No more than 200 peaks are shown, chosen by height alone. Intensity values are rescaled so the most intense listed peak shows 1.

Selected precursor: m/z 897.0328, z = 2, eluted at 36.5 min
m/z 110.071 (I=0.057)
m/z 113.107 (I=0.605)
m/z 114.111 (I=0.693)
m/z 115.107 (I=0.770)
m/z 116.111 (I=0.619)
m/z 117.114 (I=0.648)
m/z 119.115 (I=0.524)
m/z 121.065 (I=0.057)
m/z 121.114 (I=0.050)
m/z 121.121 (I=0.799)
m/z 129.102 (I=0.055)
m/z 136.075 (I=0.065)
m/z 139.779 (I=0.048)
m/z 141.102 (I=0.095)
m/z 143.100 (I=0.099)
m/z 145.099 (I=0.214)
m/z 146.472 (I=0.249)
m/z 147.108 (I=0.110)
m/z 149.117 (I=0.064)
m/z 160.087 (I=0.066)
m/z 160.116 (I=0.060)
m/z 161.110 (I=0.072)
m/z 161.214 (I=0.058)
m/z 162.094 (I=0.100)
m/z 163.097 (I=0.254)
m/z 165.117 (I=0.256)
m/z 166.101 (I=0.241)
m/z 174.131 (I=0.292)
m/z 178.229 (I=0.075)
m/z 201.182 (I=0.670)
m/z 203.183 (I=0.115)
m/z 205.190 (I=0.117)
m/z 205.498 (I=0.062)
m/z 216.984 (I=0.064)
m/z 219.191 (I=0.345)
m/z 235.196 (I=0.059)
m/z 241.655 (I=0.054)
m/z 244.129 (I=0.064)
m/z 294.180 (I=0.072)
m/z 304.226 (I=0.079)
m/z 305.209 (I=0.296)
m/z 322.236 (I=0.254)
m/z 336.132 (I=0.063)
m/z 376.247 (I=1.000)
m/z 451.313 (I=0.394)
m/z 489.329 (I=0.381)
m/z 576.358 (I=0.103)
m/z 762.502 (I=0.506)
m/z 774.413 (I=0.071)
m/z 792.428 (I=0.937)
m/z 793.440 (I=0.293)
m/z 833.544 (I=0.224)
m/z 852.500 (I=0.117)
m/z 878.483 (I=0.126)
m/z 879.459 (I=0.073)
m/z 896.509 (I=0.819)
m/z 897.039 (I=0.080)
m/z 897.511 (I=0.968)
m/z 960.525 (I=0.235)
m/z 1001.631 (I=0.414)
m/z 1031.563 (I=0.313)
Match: [iTRAQ8plex]-ALSTDPAAPTLK[iTRAQ8plex] (0.99)
Monoisotopic mass: 1792.0556 Da
Bond coverage: 7 of 11
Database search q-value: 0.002
From protein: Talin 1 (TLN1, A0AAA9RW41)
Location: 1338-1349
Ions assigned:
451.31 → y1
762.50 → y4
833.54 → y5
1001.63 → y7
376.25 → b1
489.33 → b2
576.36 → b3
792.43 → b5
960.53 → b7
1031.56 → b8
774.41 → b5-18
305.21 → whole tag
113.11 → reporter
114.11 → reporter
115.11 → reporter
116.11 → reporter
117.11 → reporter
119.12 → reporter
121.11 → reporter
121.12 → reporter

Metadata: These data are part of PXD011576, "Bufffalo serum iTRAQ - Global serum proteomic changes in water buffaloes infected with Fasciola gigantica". This one is from Bos taurus. The study examines how infection with the liver fluke Fasciola gigantica changes the serum proteome of water buffaloes, in search of diagnostic biomarkers. Infected and mock-infected buffaloes were sampled at 3, 42 and 70 days post-infection, and pooled serum samples were compared by iTRAQ 8-plex labelling. Selected proteins were then validated by PRM. Sample details: material: serum; extract: abundant protein depletion (ProteoMiner), tryptic peptides. Digestion was done with trypsin. The fragmentation method was HCD, and the measurements were made on LTQ Orbitrap.